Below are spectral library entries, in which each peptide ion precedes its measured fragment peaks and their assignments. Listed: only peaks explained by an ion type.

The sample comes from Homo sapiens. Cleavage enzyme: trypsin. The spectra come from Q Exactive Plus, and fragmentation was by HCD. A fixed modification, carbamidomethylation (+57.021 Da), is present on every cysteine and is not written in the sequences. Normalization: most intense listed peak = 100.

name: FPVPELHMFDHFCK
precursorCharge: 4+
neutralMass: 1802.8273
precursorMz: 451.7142
Mz: [120.081, 169.134, 730.829, 487.553, 197.128, 227.103, 110.071, 129.102, 307.144, 454.207, 561.239, 984.407, 617.782, 217.131, 147.113, 591.278, 853.367]
intensity: [100, 46, 27, 20, 14, 9, 9, 8, 7, 6, 6, 6, 5, 5, 5, 5, 4]
label: ["immonium F", "internal PV-CO", "y11²⁺", "y11³⁺", "internal PV", "internal PE", "immonium H", "y1-H2O", "y2", "y3", "y8²⁺", "y7", "y9²⁺", "a2", "y1", "y4", "y6"]
Est. probability: 0.99

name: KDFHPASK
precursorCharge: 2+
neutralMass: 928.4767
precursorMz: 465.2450
Mz: [129.102, 402.235, 801.390, 456.734, 528.256, 234.145, 686.364, 147.113, 130.087, 696.348, 110.071, 400.160, 783.380, 456.241, 216.134, 539.293, 226.119, 500.263, 305.183, 244.129, 511.234, 384.227, 227.103, 521.284, 285.135, 668.350, 391.199, 510.244, 169.097, 256.128, 343.687, 392.193, 235.118, 141.102, 257.138, 765.378, 334.678, 373.188, 625.310, 120.080, 755.387]
intensity: [100, 91, 88, 59, 48, 46, 31, 26, 17, 17, 17, 17, 16, 15, 15, 13, 12, 11, 11, 10, 10, 10, 9, 8, 8, 8, 7, 6, 6, 6, 5, 5, 4, 4, 3, 3, 3, 3, 3, 3, 3]
label: ["y1-H2O", "y4", "y7", "prec-NH3²⁺", "b4", "y2", "y6", "y1", "y1-NH3", "b6", "immonium H", "internal DFH", "b7", "prec-H2O²⁺", "a2", "y5", "b2-H2O", "a4", "y3", "b2", "b4-NH3", "y4-H2O", "b2-NH3", "y5-H2O", "internal FH", "y6-H2O", "b3", "b4-H2O", "internal PA", "internal PAS", "y6²⁺", "b7²⁺", "internal HP", "internal PA-CO", "internal FH-CO", "b7-H2O", "y6-H2O²⁺", "b3-H2O", "b5", "immonium F", "a7"]
Est. probability: 0.99

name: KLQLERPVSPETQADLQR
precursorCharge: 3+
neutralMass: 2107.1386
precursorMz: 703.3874
Mz: [933.984, 990.537, 697.715, 869.966, 748.893, 416.261, 831.428, 925.479, 529.261, 602.330, 175.119, 1033.606, 242.187, 697.376, 730.382]
intensity: [100, 67, 47, 44, 30, 26, 25, 24, 18, 16, 12, 12, 12, 11, 11]
label: ["y16²⁺", "y17²⁺", "prec-NH3³⁺", "y15²⁺", "y13²⁺", "y3", "y7", "y16-NH3²⁺", "y9²⁺", "y5", "y1", "b9-H2O", "b2", "prec-H2O³⁺", "y6"]
Est. probability: 0.99